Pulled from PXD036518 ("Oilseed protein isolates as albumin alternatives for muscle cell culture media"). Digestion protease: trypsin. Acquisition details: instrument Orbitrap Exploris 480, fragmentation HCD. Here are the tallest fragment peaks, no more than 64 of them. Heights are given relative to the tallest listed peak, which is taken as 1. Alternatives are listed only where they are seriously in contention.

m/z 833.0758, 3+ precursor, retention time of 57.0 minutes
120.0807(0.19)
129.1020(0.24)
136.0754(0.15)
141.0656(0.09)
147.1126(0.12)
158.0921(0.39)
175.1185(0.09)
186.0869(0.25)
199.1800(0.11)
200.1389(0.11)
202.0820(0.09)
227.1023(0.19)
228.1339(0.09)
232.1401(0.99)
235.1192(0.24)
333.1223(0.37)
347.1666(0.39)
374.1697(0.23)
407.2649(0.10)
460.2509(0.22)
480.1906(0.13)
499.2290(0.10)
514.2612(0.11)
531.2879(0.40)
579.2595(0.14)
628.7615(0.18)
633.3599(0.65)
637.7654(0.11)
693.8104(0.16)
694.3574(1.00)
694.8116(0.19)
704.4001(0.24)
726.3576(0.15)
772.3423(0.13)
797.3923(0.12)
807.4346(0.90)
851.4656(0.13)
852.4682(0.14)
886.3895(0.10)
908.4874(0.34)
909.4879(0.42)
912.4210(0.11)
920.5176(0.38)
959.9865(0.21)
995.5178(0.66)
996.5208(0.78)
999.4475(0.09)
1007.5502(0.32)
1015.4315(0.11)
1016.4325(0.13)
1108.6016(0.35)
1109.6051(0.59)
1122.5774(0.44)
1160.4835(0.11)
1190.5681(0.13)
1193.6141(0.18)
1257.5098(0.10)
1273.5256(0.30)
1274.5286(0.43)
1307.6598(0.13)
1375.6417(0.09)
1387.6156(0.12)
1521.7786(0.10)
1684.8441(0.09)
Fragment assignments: 175.12 -> y1 +R, 232.14 -> y2 +G, 347.17 -> y3 +N[Deamidated], 460.25 -> y4 +L, 531.29 -> y5 +A, 694.36 -> y6 +Y, 807.43 -> y7 +I, 920.52 -> y8 +I, 1007.55 -> y9 +S, 1122.58 -> y10 +N[Deamidated], 1193.61 -> y11 +A, 1307.66 -> y12 +N, 1521.78 -> y14 +TL, 1684.84 -> y15 +Y, 959.99 -> y17^2 +PH, 186.09 -> b2 +NA, 333.12 -> b3 +M[Oxidation], 480.19 -> b4 +F, 579.26 -> b5 +V, 1190.57 -> b10, 1375.64 -> b12 +NA, 514.26 -> y5-NH3, 158.09 -> a2, 200.14 -> int LN-CO, 228.13 -> int LN, 235.12 -> int PH, 499.23 -> int PHYT, 726.36 -> int PHYTLN, 120.08 -> F immonium, 136.08 -> Y immonium
Potential peptides: {"NAM[Oxidation]FVPHYTLNAN[Deamidated]SIIYALN[Deamidated]GR": "99%"}
Formula: C112H169N29O34S
Theoretical neutral mass: 2496.2107 Da
Error: -2.1 ppm
Share of listed intensity explained: 52%
Bond coverage: 18 of 21
From protein: Glycinin G2 (GY2, P04405)
Protein positions: 357-378
Observed mass: 2496.206 Da